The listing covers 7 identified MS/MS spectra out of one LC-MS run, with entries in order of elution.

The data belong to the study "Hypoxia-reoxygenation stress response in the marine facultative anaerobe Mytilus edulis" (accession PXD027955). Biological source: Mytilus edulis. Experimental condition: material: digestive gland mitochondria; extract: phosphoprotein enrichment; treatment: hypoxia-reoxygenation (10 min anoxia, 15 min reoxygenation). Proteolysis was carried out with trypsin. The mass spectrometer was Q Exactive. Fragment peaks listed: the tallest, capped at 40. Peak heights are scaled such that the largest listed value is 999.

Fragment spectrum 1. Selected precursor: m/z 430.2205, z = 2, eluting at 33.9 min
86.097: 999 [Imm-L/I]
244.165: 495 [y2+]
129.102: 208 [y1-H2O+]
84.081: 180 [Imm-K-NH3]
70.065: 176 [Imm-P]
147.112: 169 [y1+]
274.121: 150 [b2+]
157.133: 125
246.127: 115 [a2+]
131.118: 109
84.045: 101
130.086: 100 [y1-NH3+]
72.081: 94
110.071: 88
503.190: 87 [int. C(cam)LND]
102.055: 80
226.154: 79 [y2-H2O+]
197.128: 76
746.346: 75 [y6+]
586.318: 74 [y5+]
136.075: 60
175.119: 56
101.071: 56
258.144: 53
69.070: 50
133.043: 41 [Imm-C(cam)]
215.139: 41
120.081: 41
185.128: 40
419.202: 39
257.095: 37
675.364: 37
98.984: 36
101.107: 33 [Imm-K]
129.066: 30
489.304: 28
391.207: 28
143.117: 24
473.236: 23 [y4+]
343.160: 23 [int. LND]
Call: IC(cam)LNDPK
Posterior probability: 99%

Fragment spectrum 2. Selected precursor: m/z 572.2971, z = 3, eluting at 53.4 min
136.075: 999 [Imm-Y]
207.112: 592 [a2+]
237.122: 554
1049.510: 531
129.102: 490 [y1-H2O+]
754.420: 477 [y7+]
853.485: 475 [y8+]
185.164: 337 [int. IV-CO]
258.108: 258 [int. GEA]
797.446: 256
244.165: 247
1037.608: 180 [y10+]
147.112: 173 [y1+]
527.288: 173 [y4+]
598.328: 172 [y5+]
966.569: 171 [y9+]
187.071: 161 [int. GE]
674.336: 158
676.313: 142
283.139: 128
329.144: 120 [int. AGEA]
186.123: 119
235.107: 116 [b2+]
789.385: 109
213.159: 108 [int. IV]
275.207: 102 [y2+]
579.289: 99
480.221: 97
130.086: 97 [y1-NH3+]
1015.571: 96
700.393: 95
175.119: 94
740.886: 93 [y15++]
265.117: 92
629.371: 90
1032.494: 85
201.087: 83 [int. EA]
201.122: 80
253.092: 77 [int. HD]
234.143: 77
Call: AYGEAGEAIVGVAHDKK
Posterior probability: 99%

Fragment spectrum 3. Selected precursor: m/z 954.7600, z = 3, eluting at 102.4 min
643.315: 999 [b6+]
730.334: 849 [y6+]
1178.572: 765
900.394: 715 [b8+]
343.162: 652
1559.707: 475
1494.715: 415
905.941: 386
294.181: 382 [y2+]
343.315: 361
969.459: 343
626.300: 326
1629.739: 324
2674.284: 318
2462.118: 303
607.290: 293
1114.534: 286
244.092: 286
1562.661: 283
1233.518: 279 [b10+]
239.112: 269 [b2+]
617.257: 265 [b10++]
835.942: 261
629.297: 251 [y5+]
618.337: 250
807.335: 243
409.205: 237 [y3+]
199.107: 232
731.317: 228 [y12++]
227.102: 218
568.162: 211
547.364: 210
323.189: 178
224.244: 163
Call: HTFVGTPC(cam)WM(ox)APEVM(ox)EQVTGYDFK
Posterior probability: 90%

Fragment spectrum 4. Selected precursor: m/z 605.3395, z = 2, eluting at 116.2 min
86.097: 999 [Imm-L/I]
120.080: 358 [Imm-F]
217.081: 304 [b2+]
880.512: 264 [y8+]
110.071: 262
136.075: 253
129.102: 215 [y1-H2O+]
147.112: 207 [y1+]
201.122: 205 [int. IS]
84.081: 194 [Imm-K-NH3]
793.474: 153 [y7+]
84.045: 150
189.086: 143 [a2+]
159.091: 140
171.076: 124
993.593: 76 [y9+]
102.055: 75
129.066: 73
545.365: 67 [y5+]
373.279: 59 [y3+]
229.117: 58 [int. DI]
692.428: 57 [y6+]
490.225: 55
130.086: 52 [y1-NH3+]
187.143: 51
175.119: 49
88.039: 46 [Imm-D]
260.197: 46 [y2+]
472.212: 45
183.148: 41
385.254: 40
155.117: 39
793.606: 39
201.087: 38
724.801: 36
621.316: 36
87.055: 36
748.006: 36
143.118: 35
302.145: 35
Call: TDISTFTAILK
Posterior probability: 99%

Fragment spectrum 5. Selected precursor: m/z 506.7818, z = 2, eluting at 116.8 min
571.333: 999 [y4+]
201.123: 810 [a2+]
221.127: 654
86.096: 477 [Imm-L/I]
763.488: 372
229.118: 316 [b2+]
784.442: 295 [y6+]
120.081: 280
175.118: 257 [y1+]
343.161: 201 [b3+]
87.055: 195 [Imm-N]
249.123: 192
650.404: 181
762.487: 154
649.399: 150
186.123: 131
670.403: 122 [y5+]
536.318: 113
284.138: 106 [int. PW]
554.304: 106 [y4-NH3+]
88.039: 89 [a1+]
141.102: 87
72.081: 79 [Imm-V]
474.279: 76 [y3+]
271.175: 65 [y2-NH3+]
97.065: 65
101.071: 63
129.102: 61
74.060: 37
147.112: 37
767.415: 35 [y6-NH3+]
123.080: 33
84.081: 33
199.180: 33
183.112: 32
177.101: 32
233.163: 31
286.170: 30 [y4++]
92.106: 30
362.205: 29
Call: DLNVPWLR
Posterior probability: 99%
Looks chimeric with: TFLLTFIR [z=2] - 249.12 -> b2+; 362.21 -> b3+; 536.32 -> y4+; 649.40 -> y5+; 762.49 -> y6+

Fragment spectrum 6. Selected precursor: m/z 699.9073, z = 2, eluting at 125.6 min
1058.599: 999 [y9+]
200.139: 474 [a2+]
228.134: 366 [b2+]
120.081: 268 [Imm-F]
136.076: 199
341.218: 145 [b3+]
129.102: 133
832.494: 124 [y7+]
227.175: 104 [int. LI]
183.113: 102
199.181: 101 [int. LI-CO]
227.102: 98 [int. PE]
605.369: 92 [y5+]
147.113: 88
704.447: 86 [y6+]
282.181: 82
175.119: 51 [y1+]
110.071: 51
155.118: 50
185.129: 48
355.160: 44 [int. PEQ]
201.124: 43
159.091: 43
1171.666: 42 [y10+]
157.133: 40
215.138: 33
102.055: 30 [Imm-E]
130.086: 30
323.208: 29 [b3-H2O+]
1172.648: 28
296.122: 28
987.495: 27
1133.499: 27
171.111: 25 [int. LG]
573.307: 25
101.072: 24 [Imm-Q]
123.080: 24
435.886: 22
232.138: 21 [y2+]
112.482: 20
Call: NLIPEQVFLLGR
Posterior probability: 99%

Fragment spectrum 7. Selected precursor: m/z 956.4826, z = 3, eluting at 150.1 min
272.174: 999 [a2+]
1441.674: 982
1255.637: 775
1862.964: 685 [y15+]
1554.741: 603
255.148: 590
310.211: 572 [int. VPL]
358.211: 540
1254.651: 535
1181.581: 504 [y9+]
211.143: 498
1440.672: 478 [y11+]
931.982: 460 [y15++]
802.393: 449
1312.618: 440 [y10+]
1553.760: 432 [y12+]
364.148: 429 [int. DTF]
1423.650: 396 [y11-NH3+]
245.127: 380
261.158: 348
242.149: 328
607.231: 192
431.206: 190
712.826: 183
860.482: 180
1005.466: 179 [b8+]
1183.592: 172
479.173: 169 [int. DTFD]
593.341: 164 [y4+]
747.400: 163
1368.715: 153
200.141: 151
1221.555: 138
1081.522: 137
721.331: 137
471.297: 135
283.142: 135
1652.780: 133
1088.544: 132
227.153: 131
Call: WLQDTFDVPLVIQMTDDEKFLWK
Posterior probability: 90%